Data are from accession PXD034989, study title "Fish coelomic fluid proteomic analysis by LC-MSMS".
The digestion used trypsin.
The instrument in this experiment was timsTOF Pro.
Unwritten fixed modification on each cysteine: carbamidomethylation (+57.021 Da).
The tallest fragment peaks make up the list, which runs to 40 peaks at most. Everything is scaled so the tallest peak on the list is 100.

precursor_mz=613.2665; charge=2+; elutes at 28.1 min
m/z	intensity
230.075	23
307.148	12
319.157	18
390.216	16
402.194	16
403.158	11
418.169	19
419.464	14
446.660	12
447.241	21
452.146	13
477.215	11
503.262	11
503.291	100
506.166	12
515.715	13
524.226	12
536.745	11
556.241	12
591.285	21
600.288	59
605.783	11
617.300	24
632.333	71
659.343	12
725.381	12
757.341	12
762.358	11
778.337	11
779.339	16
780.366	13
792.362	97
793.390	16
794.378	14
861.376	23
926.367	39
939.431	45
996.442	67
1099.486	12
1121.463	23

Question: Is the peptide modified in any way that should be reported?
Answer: No reportable modification.

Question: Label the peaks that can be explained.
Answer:
mz,ion
230.08,b2+
503.29,y4+
556.24,y9++
632.33,y5+
792.36,y6+
939.43,y7+
996.44,y8+

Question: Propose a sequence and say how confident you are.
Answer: NDGFCEINTR [99%]